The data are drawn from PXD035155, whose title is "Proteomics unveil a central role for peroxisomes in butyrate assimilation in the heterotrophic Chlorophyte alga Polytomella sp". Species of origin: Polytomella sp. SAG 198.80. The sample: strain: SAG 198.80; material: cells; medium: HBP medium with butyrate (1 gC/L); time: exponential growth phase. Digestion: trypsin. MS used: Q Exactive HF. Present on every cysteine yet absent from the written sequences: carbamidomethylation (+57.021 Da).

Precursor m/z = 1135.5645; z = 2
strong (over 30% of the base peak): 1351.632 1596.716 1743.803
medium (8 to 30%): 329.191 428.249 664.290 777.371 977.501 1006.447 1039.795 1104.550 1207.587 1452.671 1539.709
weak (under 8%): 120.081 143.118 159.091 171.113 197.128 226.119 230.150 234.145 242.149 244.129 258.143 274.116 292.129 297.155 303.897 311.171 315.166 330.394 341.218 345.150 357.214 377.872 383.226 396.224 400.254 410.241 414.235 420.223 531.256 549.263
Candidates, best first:
* VSGIAVFGSTGSTESLLDEWSK, almost certain
Modified residues: none
Error: +1.3 ppm
Bond coverage: 15 of 21
Neutral mass: 2269.114 Da
Order not shown by the fragments: V1-G3, G11-S12, T13-E14, S15-L16, S21-K22
Fragment ions: 1743.803 -> y16 | 1596.716 -> y15 | 1351.632 -> y12 | 1452.671 -> y13 | 1539.709 -> y14 | 428.249 -> b5 | 664.290 -> y5 | 977.501 -> y8 | 777.371 -> y6 | 1207.587 -> y10 | 549.263 -> y4 | 400.254 -> a5 | 420.223 -> y3 | 258.143 -> internal SGI | 531.256 -> y4-H2O | 410.241 -> b5-H2O | 226.119 -> b3-H2O | 357.214 -> b4 | 341.218 -> internal GIAV | 244.129 -> b3 | 242.149 -> internal GIA | 234.145 -> y2 | 143.118 -> internal GI-CO | 171.113 -> internal GI | 120.081 -> Imm-F | 292.129 -> internal FGS | 274.116 -> internal WS | 159.091 -> Imm-W